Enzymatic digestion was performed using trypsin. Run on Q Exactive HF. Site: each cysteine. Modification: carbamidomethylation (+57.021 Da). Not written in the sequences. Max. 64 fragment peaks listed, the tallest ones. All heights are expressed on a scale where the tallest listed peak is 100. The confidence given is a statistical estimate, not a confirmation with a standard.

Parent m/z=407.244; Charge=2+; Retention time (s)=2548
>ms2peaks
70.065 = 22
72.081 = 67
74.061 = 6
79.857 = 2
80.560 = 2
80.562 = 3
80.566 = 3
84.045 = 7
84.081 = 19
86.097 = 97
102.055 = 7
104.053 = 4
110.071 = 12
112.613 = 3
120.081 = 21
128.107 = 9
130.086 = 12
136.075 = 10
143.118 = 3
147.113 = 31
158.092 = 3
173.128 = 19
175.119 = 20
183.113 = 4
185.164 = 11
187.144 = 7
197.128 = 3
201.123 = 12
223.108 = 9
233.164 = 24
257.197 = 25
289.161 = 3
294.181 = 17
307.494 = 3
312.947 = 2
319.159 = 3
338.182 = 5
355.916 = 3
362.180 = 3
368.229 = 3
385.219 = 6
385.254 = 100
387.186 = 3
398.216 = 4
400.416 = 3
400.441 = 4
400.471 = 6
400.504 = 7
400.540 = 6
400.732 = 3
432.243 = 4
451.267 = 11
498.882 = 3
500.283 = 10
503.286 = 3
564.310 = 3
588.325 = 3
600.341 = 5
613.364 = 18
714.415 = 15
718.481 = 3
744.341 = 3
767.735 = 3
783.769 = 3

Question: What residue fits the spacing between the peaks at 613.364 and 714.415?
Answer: The two peaks differ by 101.051; this matches threonine (T), residue mass 101.048.

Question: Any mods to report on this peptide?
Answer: None to report.

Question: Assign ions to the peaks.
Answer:
175.119: y(1)
385.254: y(3)
500.283: y(4)
613.364: y(5)
714.415: y(6)
201.123: b(2)
158.092: y(1)-NH3
368.229: y(3)-NH3
183.113: b(2)-H2O
173.128: a(2)
70.065: imm(P)
72.081: imm(V)
74.061: imm(T)
86.097: imm(L/I)

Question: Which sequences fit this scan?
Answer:
  VTLDPLR [99%]